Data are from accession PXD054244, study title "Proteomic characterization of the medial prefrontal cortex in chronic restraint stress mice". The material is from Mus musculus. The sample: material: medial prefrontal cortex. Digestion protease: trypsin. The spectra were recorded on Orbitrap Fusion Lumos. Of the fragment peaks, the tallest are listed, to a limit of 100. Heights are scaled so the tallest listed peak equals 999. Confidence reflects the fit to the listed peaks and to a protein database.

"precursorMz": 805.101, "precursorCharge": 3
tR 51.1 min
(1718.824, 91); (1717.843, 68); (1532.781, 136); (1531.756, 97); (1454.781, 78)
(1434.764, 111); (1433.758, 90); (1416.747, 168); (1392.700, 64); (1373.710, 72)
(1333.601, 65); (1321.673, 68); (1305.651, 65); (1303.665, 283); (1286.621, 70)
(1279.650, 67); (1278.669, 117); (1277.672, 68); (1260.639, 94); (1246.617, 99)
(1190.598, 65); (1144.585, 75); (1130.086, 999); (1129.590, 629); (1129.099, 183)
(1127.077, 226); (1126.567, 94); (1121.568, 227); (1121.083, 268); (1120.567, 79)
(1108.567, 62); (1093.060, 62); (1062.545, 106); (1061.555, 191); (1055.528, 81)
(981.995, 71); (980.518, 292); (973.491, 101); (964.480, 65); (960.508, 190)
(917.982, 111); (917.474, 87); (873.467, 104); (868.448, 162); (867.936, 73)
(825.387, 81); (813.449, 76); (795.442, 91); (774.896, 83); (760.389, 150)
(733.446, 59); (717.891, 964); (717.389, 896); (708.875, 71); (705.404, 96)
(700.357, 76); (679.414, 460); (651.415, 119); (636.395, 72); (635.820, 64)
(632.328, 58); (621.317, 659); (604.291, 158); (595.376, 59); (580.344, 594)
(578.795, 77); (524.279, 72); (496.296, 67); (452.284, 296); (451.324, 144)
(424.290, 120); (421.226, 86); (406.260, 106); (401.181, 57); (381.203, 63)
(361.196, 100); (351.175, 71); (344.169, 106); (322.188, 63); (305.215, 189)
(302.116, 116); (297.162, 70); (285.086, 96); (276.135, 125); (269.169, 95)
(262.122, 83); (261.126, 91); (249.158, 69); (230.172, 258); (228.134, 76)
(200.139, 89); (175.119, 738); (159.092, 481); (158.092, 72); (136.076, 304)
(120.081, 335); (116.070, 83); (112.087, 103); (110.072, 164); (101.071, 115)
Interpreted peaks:
y1 175.119
y2 361.196
y4 621.317
y10^2+ 632.328
y12 1433.758
y12^2+ 717.389
y13^2+ 774.896
y14^2+ 867.936
y15^2+ 917.474
b1 452.284
b2 580.344
b3 679.414
b5 980.518
y1-17 158.092
y2-17 344.169
y4-17 604.291
y5-17 760.389
y6-17 873.467
y7-17 960.508
y8-17 1061.555
y10-17 1246.617
y11-17 1303.665
y12-17 1416.747
y12-17^2+ 708.875
y13-17 1531.756
y14-17 1717.843
b8-17 1190.598
a1 424.290
a3 651.415
internal QV-28 200.139
internal QV 228.134
internal WD 302.116
internal VWD 401.181
immonium Q 101.071
immonium R-17 112.087
immonium F 120.081
immonium Y 136.076
immonium W 159.092
intact tag 305.215
y12^2+ iso1 717.891
y15^2+ iso1 917.982
y12 iso1 1434.764
Proposed peptides:
1. [+304.2071]-FQVWDLGGQTSIRPYWR 0.99
Mods: a TMTpro tag on the N-terminus; Elemental formula: C107[13C]7H166N28[15N]2O28; Monoisotopic mass: 2412.2663 Da; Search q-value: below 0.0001; From protein: ADP-ribosylation factor-like protein 1 (Arl1, P61211); Order not fixed by the main ion series: L6-G7, G8-R13, P14-Y15